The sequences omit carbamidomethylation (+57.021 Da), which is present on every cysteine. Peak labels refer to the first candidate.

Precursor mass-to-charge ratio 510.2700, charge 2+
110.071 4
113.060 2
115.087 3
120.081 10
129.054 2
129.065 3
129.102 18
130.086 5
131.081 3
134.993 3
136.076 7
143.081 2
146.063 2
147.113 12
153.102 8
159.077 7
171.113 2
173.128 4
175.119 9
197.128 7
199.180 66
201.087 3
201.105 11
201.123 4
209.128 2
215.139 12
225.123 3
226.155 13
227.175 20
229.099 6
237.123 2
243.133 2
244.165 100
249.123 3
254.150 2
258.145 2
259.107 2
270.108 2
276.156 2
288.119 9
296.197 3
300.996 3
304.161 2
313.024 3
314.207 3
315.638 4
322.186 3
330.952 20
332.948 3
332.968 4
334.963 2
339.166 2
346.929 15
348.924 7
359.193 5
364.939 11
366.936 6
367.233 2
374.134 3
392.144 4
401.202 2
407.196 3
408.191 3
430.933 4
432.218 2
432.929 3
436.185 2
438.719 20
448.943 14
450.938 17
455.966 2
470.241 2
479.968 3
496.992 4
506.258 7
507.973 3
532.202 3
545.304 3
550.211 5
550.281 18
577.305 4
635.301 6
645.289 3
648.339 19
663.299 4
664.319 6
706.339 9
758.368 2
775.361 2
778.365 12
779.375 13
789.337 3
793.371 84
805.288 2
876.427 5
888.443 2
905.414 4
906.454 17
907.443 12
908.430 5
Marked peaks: 147.113 (y1), 244.165 (y2), 359.193 (y3), 506.258 (y4), 635.301 (y5), 706.339 (y6), 793.371 (y7), 906.454 (y8), 227.175 (b2), 314.207 (b3), 129.102 (y1-H2O), 130.086 (y1-NH3), 226.155 (y2-H2O), 775.361 (y7-H2O), 888.443 (y8-H2O), 296.197 (b3-H2O), 367.233 (b4-H2O), 758.368 (b7-H2O), 199.180 (a2), 131.081 (SA-CO internal), 159.077 (SA internal), 173.128 (LS-CO internal), 201.087 (AE internal), 201.123 (LS internal), 270.108 (SAE-H2O internal), 288.119 (SAE internal), 374.134 (EFD-H2O internal), 392.144 (EFD internal), 401.202 (LSAE internal), 120.081 (Imm-F)
Best hit: ILSAEFDPK (confidence 90%)
Modified residues: none
Error: -7.9 ppm
Matched intensity: 52%
Bond coverage: 8 of 8
Measured neutral mass: 1018.525 Da

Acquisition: The sample was obtained from Homo sapiens. The digesting enzyme was trypsin. The spectra were recorded with HCD fragmentation.